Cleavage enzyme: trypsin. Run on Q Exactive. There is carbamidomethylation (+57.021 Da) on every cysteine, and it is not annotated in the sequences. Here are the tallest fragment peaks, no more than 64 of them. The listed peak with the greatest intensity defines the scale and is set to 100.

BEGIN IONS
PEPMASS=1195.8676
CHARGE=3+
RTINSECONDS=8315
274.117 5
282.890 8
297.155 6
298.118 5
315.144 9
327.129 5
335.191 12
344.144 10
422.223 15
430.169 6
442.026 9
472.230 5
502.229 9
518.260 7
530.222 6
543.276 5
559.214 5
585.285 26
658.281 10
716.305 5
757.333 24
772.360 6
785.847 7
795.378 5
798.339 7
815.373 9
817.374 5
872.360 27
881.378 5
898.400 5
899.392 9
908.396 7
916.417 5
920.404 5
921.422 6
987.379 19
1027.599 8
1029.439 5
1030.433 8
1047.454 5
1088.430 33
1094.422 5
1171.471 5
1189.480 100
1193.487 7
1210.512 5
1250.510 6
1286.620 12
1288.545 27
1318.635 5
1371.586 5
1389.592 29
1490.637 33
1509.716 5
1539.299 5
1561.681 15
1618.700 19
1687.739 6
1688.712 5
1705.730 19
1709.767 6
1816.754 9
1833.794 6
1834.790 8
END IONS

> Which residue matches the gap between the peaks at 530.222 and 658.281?
Observed difference: 128.059. Matching residue: glutamine (Q). Residue mass: 128.059.

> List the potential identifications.
* VEDWQR(+0.98)TMYGLDSGIQSGATTVTTDDGDYSTSK - 0.90

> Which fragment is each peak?
315.144 is int. WQ | 335.191 is y3 | 344.144 is b3 | 422.223 is y4 | 430.169 is int. DWQ | 472.230 is int. WQR(+0.98) | 502.229 is a4 | 530.222 is b4 | 559.214 is int. EDWQ | 585.285 is y5 | 658.281 is b5 | 757.333 is y7 | 798.339 is b6-NH3 | 815.373 is b6 | 872.360 is y8 | 898.400 is b7-H2O | 899.392 is b7-NH3 | 908.396 is y18-H2O++ | 916.417 is b7 | 987.379 is y9 | 1029.439 is b8-H2O | 1030.433 is b8-NH3 | 1047.454 is b8 | 1088.430 is y10 | 1171.471 is y11-H2O | 1189.480 is y11 | 1193.487 is b9-NH3 | 1210.512 is b9 | 1250.510 is b10-NH3 | 1288.545 is y12 | 1371.586 is y13-H2O | 1389.592 is y13 | 1490.637 is y14 | 1561.681 is y15 | 1618.700 is y16 | 1688.712 is y17-NH3 | 1705.730 is y17 | 1816.754 is y18-NH3 | 1833.794 is y18 | 1834.790 is y18 M+1

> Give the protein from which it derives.
Junction plakoglobin a (JUP, A0A671TTF4), residues 15 to 47.

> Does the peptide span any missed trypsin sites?
No.